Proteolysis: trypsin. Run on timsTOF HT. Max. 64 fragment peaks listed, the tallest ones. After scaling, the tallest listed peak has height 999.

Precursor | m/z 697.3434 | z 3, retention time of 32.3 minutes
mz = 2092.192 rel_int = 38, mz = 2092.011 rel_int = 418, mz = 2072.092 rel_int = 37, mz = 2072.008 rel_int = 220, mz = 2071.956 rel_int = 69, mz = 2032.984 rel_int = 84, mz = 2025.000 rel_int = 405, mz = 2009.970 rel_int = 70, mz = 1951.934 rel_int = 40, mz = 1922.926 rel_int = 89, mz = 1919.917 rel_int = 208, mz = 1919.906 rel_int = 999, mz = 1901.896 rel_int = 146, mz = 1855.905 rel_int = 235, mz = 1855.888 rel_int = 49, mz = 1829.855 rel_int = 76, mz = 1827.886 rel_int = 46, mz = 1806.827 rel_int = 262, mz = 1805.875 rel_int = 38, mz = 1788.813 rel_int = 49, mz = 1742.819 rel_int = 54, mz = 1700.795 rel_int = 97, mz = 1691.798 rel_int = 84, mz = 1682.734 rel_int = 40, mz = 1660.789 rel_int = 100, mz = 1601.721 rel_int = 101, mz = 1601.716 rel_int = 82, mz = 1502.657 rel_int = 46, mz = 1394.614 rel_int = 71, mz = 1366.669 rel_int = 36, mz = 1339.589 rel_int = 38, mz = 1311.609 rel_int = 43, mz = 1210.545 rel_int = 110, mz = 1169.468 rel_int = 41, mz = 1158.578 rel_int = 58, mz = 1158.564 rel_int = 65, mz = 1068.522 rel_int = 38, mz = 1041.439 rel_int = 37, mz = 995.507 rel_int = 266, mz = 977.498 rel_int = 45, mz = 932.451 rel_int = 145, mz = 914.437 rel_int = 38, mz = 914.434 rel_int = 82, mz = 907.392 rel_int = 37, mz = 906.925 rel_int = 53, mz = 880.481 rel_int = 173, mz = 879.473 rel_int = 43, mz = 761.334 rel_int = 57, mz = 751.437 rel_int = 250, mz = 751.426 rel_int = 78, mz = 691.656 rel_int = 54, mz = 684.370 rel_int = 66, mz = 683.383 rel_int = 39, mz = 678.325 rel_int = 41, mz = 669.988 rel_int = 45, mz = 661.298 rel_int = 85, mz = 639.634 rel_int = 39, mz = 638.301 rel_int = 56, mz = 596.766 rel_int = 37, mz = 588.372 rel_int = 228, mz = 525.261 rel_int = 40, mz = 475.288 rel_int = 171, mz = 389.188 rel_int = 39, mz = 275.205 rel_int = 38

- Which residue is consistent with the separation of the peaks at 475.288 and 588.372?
  Observed difference: 113.084. Matching residue: leucine or isoleucine (L/I). Residue mass: 113.084.

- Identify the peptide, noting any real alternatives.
  #1 GIIDREM[+15.9949]TYDEYLAEKK - 0.99

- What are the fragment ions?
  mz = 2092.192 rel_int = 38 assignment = unassigned, mz = 2092.011 rel_int = 418 assignment = unassigned, mz = 2072.092 rel_int = 37 assignment = unassigned, mz = 2072.008 rel_int = 220 assignment = unassigned, mz = 2071.956 rel_int = 69 assignment = unassigned, mz = 2032.984 rel_int = 84 assignment = y16, mz = 2025.000 rel_int = 405 assignment = unassigned, mz = 2009.970 rel_int = 70 assignment = unassigned, mz = 1951.934 rel_int = 40 assignment = unassigned, mz = 1922.926 rel_int = 89 assignment = unassigned, mz = 1919.917 rel_int = 208 assignment = unassigned, mz = 1919.906 rel_int = 999 assignment = y15, mz = 1901.896 rel_int = 146 assignment = y15-18, mz = 1855.905 rel_int = 235 assignment = y15-64, mz = 1855.888 rel_int = 49 assignment = unassigned, mz = 1829.855 rel_int = 76 assignment = unassigned, mz = 1827.886 rel_int = 46 assignment = unassigned, mz = 1806.827 rel_int = 262 assignment = y14, mz = 1805.875 rel_int = 38 assignment = unassigned, mz = 1788.813 rel_int = 49 assignment = y14-18, mz = 1742.819 rel_int = 54 assignment = y14-64, mz = 1700.795 rel_int = 97 assignment = unassigned, mz = 1691.798 rel_int = 84 assignment = y13, mz = 1682.734 rel_int = 40 assignment = unassigned, mz = 1660.789 rel_int = 100 assignment = unassigned, mz = 1601.721 rel_int = 101 assignment = unassigned, mz = 1601.716 rel_int = 82 assignment = unassigned, mz = 1502.657 rel_int = 46 assignment = b12, mz = 1394.614 rel_int = 71 assignment = unassigned, mz = 1366.669 rel_int = 36 assignment = unassigned, mz = 1339.589 rel_int = 38 assignment = b11, mz = 1311.609 rel_int = 43 assignment = unassigned, mz = 1210.545 rel_int = 110 assignment = b10, mz = 1169.468 rel_int = 41 assignment = unassigned, mz = 1158.578 rel_int = 58 assignment = unassigned, mz = 1158.564 rel_int = 65 assignment = y9, mz = 1068.522 rel_int = 38 assignment = unassigned, mz = 1041.439 rel_int = 37 assignment = unassigned, mz = 995.507 rel_int = 266 assignment = y8, mz = 977.498 rel_int = 45 assignment = y8-18, mz = 932.451 rel_int = 145 assignment = b8, mz = 914.437 rel_int = 38 assignment = b8-18, mz = 914.434 rel_int = 82 assignment = unassigned, mz = 907.392 rel_int = 37 assignment = unassigned, mz = 906.925 rel_int = 53 assignment = unassigned, mz = 880.481 rel_int = 173 assignment = y7, mz = 879.473 rel_int = 43 assignment = unassigned, mz = 761.334 rel_int = 57 assignment = unassigned, mz = 751.437 rel_int = 250 assignment = y6, mz = 751.426 rel_int = 78 assignment = unassigned, mz = 691.656 rel_int = 54 assignment = unassigned, mz = 684.370 rel_int = 66 assignment = b6, mz = 683.383 rel_int = 39 assignment = unassigned, mz = 678.325 rel_int = 41 assignment = unassigned, mz = 669.988 rel_int = 45 assignment = unassigned, mz = 661.298 rel_int = 85 assignment = b11-18^2+, mz = 639.634 rel_int = 39 assignment = unassigned, mz = 638.301 rel_int = 56 assignment = unassigned, mz = 596.766 rel_int = 37 assignment = b10-18^2+, mz = 588.372 rel_int = 228 assignment = y5, mz = 525.261 rel_int = 40 assignment = unassigned, mz = 475.288 rel_int = 171 assignment = y4, mz = 389.188 rel_int = 39 assignment = unassigned, mz = 275.205 rel_int = 38 assignment = y2

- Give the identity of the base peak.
  m/z 1919.906 is identified as y15, representing the last 15 residues (IDREMTYDEYLAEKK), charge 1+.